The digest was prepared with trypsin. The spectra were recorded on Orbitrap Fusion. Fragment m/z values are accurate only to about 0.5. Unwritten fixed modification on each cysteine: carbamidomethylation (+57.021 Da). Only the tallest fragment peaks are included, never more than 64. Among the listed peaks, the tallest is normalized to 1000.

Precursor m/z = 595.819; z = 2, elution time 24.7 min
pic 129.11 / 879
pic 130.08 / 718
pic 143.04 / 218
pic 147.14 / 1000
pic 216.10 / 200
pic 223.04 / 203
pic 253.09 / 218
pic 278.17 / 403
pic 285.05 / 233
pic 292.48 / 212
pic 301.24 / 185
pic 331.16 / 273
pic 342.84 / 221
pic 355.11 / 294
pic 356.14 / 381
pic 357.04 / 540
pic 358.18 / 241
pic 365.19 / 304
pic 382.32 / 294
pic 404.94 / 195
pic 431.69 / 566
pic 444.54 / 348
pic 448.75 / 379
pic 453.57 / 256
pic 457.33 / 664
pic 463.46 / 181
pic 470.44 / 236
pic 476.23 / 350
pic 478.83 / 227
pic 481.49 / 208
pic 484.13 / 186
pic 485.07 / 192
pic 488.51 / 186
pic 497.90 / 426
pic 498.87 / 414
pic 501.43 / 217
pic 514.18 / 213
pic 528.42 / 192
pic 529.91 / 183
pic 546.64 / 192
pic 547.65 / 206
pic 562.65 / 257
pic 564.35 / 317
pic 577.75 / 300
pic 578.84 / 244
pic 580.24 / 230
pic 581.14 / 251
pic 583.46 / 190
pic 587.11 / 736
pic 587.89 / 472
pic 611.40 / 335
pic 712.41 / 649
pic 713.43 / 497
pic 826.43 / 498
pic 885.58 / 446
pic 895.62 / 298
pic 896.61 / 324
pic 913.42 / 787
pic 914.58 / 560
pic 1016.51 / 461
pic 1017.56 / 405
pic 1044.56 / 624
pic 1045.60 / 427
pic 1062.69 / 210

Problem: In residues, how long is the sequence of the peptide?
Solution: A total of 10 residues.

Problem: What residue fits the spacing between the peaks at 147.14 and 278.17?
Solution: Difference 131.03, in line with methionine (M) (residue mass 131.04).

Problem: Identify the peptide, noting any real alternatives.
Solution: IRNNLTNSMK
Probability: 99%

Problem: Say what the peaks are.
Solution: 147.14: y1, 129.11: y1-H2O, 913.42: b8, 587.11: precursor-H2O++, 457.33: b8++, 712.41: b6, 1044.56: b9, 914.58: b8 13C, 826.43: b7, 1045.60: b9 13C, 278.17: y2, 356.14: a3, 611.40: b5, 365.19: y3, 580.24: y5, 253.09: b2-NH3

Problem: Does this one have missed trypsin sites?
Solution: n = 1; after R2.

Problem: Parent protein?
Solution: Dihydrolipoyl dehydrogenase 1, chloroplastic (LPD1, A8MS68), residues 179 to 188 (other genes whose proteins hold it: 6).